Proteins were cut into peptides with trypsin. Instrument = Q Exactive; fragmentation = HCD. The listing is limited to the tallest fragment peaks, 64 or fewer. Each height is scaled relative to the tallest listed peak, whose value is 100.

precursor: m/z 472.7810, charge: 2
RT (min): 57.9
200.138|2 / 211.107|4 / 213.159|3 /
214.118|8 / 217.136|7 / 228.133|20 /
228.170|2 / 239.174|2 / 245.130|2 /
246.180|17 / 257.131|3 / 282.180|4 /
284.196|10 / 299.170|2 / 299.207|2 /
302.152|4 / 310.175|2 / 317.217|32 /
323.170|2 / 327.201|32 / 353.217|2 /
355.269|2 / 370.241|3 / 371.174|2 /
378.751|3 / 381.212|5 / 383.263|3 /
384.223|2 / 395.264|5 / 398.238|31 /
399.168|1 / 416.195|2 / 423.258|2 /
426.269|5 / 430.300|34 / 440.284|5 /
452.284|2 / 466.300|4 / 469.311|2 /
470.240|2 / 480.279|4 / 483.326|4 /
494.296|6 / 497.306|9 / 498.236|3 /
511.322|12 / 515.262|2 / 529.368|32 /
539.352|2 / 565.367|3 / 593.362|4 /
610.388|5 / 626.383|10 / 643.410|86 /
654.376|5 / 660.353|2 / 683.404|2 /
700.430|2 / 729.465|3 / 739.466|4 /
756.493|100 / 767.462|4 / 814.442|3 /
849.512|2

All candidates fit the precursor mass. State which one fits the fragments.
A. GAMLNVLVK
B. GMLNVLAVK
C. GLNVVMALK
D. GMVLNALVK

Candidate B.

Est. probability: 99%
Labelled peaks:
246.18 y2
317.22 y3
430.30 y4
529.37 y5
643.41 y6
756.49 y7
378.75 y7^2+
302.15 b3
416.20 b4
515.26 b5
228.17 y2-H2O
299.21 y3-H2O
626.38 y6-NH3
739.47 y7-NH3
370.24 y7-NH3^2+
399.17 b4-NH3
498.24 b5-NH3
200.14 internal LN-CO
213.16 internal VL
214.12 internal NV
217.14 internal ML-CO
228.13 internal LN
245.13 internal ML
284.20 internal VLA
327.20 internal LNV
383.26 internal VLAV
398.24 internal NVLA
440.28 internal LNVL